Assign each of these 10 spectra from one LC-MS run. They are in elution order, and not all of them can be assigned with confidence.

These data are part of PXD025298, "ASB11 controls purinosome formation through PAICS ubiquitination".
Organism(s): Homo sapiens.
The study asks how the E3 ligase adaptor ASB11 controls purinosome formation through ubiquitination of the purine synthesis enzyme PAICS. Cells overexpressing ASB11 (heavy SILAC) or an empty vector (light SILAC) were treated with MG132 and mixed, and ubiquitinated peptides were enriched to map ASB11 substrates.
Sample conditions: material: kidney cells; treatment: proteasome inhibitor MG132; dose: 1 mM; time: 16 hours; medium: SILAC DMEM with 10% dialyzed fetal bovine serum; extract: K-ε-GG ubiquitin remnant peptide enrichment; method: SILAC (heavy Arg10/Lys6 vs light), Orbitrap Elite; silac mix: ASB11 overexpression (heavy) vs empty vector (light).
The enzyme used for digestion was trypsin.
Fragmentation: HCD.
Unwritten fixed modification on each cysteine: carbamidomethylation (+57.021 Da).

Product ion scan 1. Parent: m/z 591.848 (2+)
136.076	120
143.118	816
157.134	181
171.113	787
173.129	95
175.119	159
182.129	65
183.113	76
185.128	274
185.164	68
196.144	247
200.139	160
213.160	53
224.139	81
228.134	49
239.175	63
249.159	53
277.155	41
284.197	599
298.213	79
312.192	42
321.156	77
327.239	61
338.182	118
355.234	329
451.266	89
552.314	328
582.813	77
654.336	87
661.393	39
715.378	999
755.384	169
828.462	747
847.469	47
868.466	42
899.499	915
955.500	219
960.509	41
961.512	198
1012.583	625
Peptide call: AVLAIYTIYR
Posterior probability: 0.99
Close rivals: none found
Calculated monoisotopic mass: 1181.6808 Da | Explained intensity: 81% | Bond coverage: 8 of 9 | Taxon: Homo sapiens | Stretches of unproven order: A1-V2
Peak identities:
136.076	120	Imm-Y
143.118	816	a2
157.134	181	int(LA-CO)
171.113	787	b2
173.129	95	unassigned
175.119	159	y1
182.129	65	unassigned
183.113	76	unassigned
185.128	274	int(LA)
185.164	68	int(VL-CO)
196.144	247	unassigned
200.139	160	unassigned
213.160	53	int(VL)
224.139	81	unassigned
228.134	49	unassigned
239.175	63	unassigned
249.159	53	int(IY-CO)
277.155	41	int(IY)
284.197	599	b3
298.213	79	int(LAI)
312.192	42	unassigned
321.156	77	y2-NH3
327.239	61	a4
338.182	118	y2
355.234	329	b4
451.266	89	y3
552.314	328	y4
582.813	77	unassigned
654.336	87	unassigned
661.393	39	unassigned
715.378	999	y5
755.384	169	unassigned
828.462	747	y6
847.469	47	unassigned
868.466	42	unassigned
899.499	915	y7
955.500	219	unassigned
960.509	41	unassigned
961.512	198	unassigned
1012.583	625	y8

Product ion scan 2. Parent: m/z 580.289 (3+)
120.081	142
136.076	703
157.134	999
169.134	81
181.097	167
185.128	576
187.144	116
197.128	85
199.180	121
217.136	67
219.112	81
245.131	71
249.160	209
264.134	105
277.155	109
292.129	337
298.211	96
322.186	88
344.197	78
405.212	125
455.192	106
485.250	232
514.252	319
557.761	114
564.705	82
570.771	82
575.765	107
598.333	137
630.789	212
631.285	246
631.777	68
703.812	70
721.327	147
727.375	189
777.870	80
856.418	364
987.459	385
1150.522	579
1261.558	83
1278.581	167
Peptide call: AIIYQYMEEIYHR[+10.0083]
Posterior probability: 0.99
Close rivals: none found
Calculated monoisotopic mass: 1737.8424 Da | Explained intensity: 79% | Bond coverage: 11 of 12 | Taxon: Homo sapiens | Stretches of unproven order: A1-I2
Peak identities:
120.081	142	unassigned
136.076	703	Imm-Y
157.134	999	a2
169.134	81	unassigned
181.097	167	unassigned
185.128	576	b2
187.144	116	unassigned
197.128	85	unassigned
199.180	121	unassigned
217.136	67	unassigned
219.112	81	unassigned
245.131	71	unassigned
249.160	209	int(IY-CO)
264.134	105	int(YQ-CO)
277.155	109	int(IY)
292.129	337	int(YQ)
298.211	96	b3
322.186	88	y2
344.197	78	unassigned
405.212	125	int(IYQ)
455.192	106	int(YQY)
485.250	232	y3
514.252	319	unassigned
557.761	114	unassigned
564.705	82	unassigned
570.771	82	unassigned
575.765	107	y8²⁺
598.333	137	y4
630.789	212	y9-H2O²⁺
631.285	246	y9-NH3²⁺
631.777	68	y9-NH3²⁺ iso1
703.812	70	unassigned
721.327	147	y10²⁺
727.375	189	y5
777.870	80	b12²⁺
856.418	364	y6
987.459	385	y7
1150.522	579	y8
1261.558	83	y9-NH3
1278.581	167	y9

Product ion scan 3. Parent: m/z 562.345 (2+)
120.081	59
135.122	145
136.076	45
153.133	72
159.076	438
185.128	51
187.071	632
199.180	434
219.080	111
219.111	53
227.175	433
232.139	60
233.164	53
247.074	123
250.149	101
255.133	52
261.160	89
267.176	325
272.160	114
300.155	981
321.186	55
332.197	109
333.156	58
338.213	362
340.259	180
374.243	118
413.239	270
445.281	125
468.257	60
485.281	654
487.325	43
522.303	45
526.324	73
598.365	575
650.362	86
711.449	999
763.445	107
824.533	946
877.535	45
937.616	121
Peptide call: DALLLIFANK[+6.0201]
Posterior probability: 0.50
Close rivals: DAIILIFANK[+6.0201] - 0.50
Leucine and isoleucine cannot be told apart here.
Peak identities, taking the likeliest candidate:
120.081	59	Imm-F
135.122	145	y1-H2O
136.076	45	unassigned
153.133	72	y1
159.076	438	a2
185.128	51	int(AL)
187.071	632	b2
199.180	434	int(LL-CO)
219.080	111	unassigned
219.111	53	int(FA)
227.175	433	int(LL)
232.139	60	unassigned
233.164	53	int(IF-CO)
247.074	123	unassigned
250.149	101	y2-NH3
255.133	52	unassigned
261.160	89	int(IF)
267.176	325	y2
272.160	114	a3
300.155	981	b3
321.186	55	y3-NH3
332.197	109	int(IFA)
333.156	58	int(FAN)
338.213	362	y3
340.259	180	int(LLL)
374.243	118	int(LIF)
413.239	270	b4
445.281	125	int(LIFA)
468.257	60	y4-NH3
485.281	654	y4
487.325	43	int(LLIF)
522.303	45	unassigned
526.324	73	b5
598.365	575	y5
650.362	86	unassigned
711.449	999	y6
763.445	107	unassigned
824.533	946	y7
877.535	45	unassigned
937.616	121	y8

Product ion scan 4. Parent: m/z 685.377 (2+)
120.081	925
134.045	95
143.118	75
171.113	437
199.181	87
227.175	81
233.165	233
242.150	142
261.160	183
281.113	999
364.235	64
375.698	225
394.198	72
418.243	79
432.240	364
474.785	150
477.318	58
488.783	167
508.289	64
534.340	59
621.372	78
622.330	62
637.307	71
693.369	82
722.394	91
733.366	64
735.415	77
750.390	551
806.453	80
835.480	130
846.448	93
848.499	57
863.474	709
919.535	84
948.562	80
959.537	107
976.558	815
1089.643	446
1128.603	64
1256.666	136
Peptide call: LGANSGLHIIIFD
Posterior probability: 0.98
Close rivals: none found
Calculated monoisotopic mass: 1368.7402 Da | Explained intensity: 89% | Bond coverage: 8 of 12 | Taxon: Homo sapiens | Stretches of unproven order: N4-H8
Peak identities:
120.081	925	Imm-F
134.045	95	y1
143.118	75	a2
171.113	437	b2
199.181	87	int(II-CO)
227.175	81	int(II)
233.165	233	int(IF-CO)
242.150	142	b3
261.160	183	int(IF)
281.113	999	y2
364.235	64	int(LHI)
375.698	225	b8²⁺
394.198	72	y3
418.243	79	unassigned
432.240	364	b9²⁺
474.785	150	unassigned
477.318	58	int(LHII)
488.783	167	b10²⁺
508.289	64	unassigned
534.340	59	unassigned
621.372	78	unassigned
622.330	62	unassigned
637.307	71	unassigned
693.369	82	unassigned
722.394	91	a8
733.366	64	b8-NH3
735.415	77	unassigned
750.390	551	b8
806.453	80	unassigned
835.480	130	a9
846.448	93	b9-NH3
848.499	57	unassigned
863.474	709	b9
919.535	84	unassigned
948.562	80	a10
959.537	107	b10-NH3
976.558	815	b10
1089.643	446	b11
1128.603	64	y10
1256.666	136	y12

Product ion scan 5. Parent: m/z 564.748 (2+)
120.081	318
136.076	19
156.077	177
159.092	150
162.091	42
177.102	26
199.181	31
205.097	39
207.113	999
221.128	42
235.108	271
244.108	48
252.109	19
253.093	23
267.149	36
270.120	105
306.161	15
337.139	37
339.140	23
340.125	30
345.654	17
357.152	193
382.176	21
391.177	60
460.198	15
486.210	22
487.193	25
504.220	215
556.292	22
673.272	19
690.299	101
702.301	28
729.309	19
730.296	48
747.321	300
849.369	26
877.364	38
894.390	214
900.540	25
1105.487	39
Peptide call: SFFGWFSNH
Posterior probability: 0.99
Close rivals: none found
Calculated monoisotopic mass: 1127.4825 Da | Explained intensity: 91% | Bond coverage: 7 of 8 | Taxon: Homo sapiens | Stretches of unproven order: S1-F2
Peak identities:
120.081	318	Imm-F
136.076	19	unassigned
156.077	177	y1
159.092	150	Imm-W
162.091	42	unassigned
177.102	26	int(FG-CO)
199.181	31	unassigned
205.097	39	int(FG)
207.113	999	a2
221.128	42	unassigned
235.108	271	b2
244.108	48	int(GW)
252.109	19	y2-H2O
253.093	23	y2-NH3
267.149	36	unassigned
270.120	105	y2
306.161	15	unassigned
337.139	37	y5-NH3²⁺
339.140	23	y3-H2O
340.125	30	y3-NH3
345.654	17	y5²⁺
357.152	193	y3
382.176	21	b3
391.177	60	int(FGW)
460.198	15	unassigned
486.210	22	y4-H2O
487.193	25	y4-NH3
504.220	215	y4
556.292	22	unassigned
673.272	19	y5-NH3
690.299	101	y5
702.301	28	unassigned
729.309	19	y6-H2O
730.296	48	y6-NH3
747.321	300	y6
849.369	26	unassigned
877.364	38	y7-NH3
894.390	214	y7
900.540	25	unassigned
1105.487	39	unassigned

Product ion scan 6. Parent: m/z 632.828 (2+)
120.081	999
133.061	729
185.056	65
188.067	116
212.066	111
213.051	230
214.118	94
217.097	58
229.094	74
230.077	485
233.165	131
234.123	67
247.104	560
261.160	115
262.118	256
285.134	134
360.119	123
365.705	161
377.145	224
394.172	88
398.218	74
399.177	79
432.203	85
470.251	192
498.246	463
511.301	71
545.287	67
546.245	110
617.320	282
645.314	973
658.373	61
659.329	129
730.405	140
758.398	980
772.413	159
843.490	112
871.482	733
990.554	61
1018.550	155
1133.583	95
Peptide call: VNFHFILFNN
Posterior probability: 0.99
Close rivals: none found
Calculated monoisotopic mass: 1263.6400 Da | Explained intensity: 87% | Bond coverage: 7 of 9 | Taxon: Homo sapiens | Stretches of unproven order: V1-N2, F3-H4
Peak identities:
120.081	999	Imm-F
133.061	729	y1
185.056	65	unassigned
188.067	116	unassigned
212.066	111	unassigned
213.051	230	unassigned
214.118	94	b2
217.097	58	unassigned
229.094	74	y2-H2O
230.077	485	y2-NH3
233.165	131	int(FI-CO)
234.123	67	int(NF-CO)
247.104	560	y2
261.160	115	int(FI)
262.118	256	int(NF)
285.134	134	int(FH)
360.119	123	unassigned
365.705	161	unassigned
377.145	224	y3-NH3
394.172	88	y3
398.218	74	int(HFI)
399.177	79	int(NFH)
432.203	85	int(FHF)
470.251	192	a4
498.246	463	b4
511.301	71	int(HFIL)
545.287	67	int(FHFI)
546.245	110	int(NFHF)
617.320	282	a5
645.314	973	b5
658.373	61	unassigned
659.329	129	unassigned
730.405	140	a6
758.398	980	b6
772.413	159	unassigned
843.490	112	a7
871.482	733	b7
990.554	61	a8
1018.550	155	b8
1133.583	95	unassigned

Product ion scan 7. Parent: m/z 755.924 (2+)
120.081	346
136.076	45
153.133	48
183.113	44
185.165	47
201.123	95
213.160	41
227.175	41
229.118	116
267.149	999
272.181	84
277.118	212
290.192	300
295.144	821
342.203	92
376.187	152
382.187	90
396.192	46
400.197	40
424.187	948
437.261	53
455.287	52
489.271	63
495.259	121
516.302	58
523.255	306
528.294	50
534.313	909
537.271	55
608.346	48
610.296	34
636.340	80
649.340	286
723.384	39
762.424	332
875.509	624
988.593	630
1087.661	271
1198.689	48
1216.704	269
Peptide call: FFEVILIDPFHK[+6.0201]
Posterior probability: 0.99
Close rivals: none found
Calculated monoisotopic mass: 1509.8327 Da | Explained intensity: 97% | Bond coverage: 10 of 11 | Taxon: Homo sapiens | Stretches of unproven order: none
Peak identities:
120.081	346	Imm-F
136.076	45	unassigned
153.133	48	y1
183.113	44	unassigned
185.165	47	int(VI-CO)
201.123	95	int(EV-CO)
213.160	41	int(VI)
227.175	41	int(IL)
229.118	116	int(EV)
267.149	999	a2
272.181	84	y2-H2O
277.118	212	int(FE)
290.192	300	y2
295.144	821	b2
342.203	92	int(EVI)
376.187	152	int(FEV)
382.187	90	int(PFH)
396.192	46	a3
400.197	40	unassigned
424.187	948	b3
437.261	53	y3
455.287	52	int(EVIL)
489.271	63	int(FEVI)
495.259	121	a4
516.302	58	y4-H2O
523.255	306	b4
528.294	50	unassigned
534.313	909	y4
537.271	55	unassigned
608.346	48	a5
610.296	34	unassigned
636.340	80	b5
649.340	286	y5
723.384	39	unassigned
762.424	332	y6
875.509	624	y7
988.593	630	y8
1087.661	271	y9
1198.689	48	y10-H2O
1216.704	269	y10

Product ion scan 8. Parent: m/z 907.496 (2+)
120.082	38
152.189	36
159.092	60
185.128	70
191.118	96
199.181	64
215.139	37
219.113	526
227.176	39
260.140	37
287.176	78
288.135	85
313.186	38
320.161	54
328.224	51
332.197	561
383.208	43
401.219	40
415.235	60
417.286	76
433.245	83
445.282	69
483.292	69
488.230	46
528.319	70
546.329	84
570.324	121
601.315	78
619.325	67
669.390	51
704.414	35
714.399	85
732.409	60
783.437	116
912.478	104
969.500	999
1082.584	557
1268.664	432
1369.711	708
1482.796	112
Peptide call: FALITWIGENVSGLQR[+10.0083]
Posterior probability: 0.99
Close rivals: none found
Calculated monoisotopic mass: 1812.9762 Da | Explained intensity: 92% | Bond coverage: 13 of 15 | Taxon: Homo sapiens | Stretches of unproven order: F1-A2, G13-L14
Peak identities:
120.082	38	Imm-F
152.189	36	unassigned
159.092	60	Imm-W
185.128	70	y1
191.118	96	a2
199.181	64	int(LI-CO)
215.139	37	int(IT)
219.113	526	b2
227.176	39	int(LI)
260.140	37	int(TW-CO)
287.176	78	unassigned
288.135	85	int(TW)
313.186	38	y2
320.161	54	unassigned
328.224	51	int(LIT)
332.197	561	b3
383.208	43	int(ITW-H2O)
401.219	40	int(ITW)
415.235	60	unassigned
417.286	76	a4
433.245	83	unassigned
445.282	69	b4
483.292	69	y4
488.230	46	unassigned
528.319	70	b5-H2O
546.329	84	b5
570.324	121	y5
601.315	78	unassigned
619.325	67	unassigned
669.390	51	y6
704.414	35	a6
714.399	85	b6-H2O
732.409	60	b6
783.437	116	y7
912.478	104	y8
969.500	999	y9
1082.584	557	y10
1268.664	432	y11
1369.711	708	y12
1482.796	112	y13

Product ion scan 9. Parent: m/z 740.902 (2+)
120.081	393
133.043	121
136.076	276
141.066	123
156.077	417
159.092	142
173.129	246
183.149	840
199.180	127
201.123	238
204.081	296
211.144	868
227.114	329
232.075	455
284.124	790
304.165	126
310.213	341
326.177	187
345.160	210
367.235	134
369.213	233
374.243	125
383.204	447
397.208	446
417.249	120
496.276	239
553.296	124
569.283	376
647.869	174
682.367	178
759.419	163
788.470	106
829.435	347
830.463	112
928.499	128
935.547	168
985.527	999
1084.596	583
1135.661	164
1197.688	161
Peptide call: CALSLFLMAVNIK with an M+1 precursor
Posterior probability: 0.75
Close rivals: none found
Peak identities:
120.081	393	Imm-F
133.043	121	a1
136.076	276	unassigned
141.066	123	unassigned
156.077	417	unassigned
159.092	142	unassigned
173.129	246	unassigned
183.149	840	unassigned
199.180	127	unassigned
201.123	238	unassigned
204.081	296	a2
211.144	868	unassigned
227.114	329	unassigned
232.075	455	b2
284.124	790	unassigned
304.165	126	unassigned
310.213	341	unassigned
326.177	187	unassigned
345.160	210	b3
367.235	134	unassigned
369.213	233	unassigned
374.243	125	y3
383.204	447	unassigned
397.208	446	unassigned
417.249	120	unassigned
496.276	239	unassigned
553.296	124	unassigned
569.283	376	unassigned
647.869	174	unassigned
682.367	178	unassigned
759.419	163	unassigned
788.470	106	y7
829.435	347	unassigned
830.463	112	unassigned
928.499	128	unassigned
935.547	168	y8
985.527	999	unassigned
1084.596	583	unassigned
1135.661	164	y10
1197.688	161	unassigned

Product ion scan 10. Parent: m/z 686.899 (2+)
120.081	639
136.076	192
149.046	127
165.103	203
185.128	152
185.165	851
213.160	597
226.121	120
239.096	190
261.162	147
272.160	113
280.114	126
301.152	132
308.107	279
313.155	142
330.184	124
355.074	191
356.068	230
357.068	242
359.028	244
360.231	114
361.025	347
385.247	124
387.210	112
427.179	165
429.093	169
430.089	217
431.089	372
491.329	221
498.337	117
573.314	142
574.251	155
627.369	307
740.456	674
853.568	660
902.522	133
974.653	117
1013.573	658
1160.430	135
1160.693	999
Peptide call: LVFCLLELLSR[+10.0083]
Posterior probability: 0.99
Close rivals: none found
Calculated monoisotopic mass: 1371.7824 Da | Explained intensity: 44% | Bond coverage: 8 of 10 | Taxon: Homo sapiens | Stretches of unproven order: L1-V2, C4-L5
Peak identities:
120.081	639	Imm-F
136.076	192	unassigned
149.046	127	unassigned
165.103	203	unassigned
185.128	152	y1
185.165	851	a2
213.160	597	b2
226.121	120	unassigned
239.096	190	unassigned
261.162	147	unassigned
272.160	113	y2
280.114	126	int(FC-CO)
301.152	132	unassigned
308.107	279	int(FC)
313.155	142	unassigned
330.184	124	unassigned
355.074	191	unassigned
356.068	230	unassigned
357.068	242	unassigned
359.028	244	unassigned
360.231	114	b3
361.025	347	unassigned
385.247	124	y3
387.210	112	int(CLL)
427.179	165	unassigned
429.093	169	unassigned
430.089	217	unassigned
431.089	372	unassigned
491.329	221	unassigned
498.337	117	y4
573.314	142	unassigned
574.251	155	unassigned
627.369	307	y5
740.456	674	y6
853.568	660	unassigned
902.522	133	unassigned
974.653	117	unassigned
1013.573	658	y8
1160.430	135	unassigned
1160.693	999	unassigned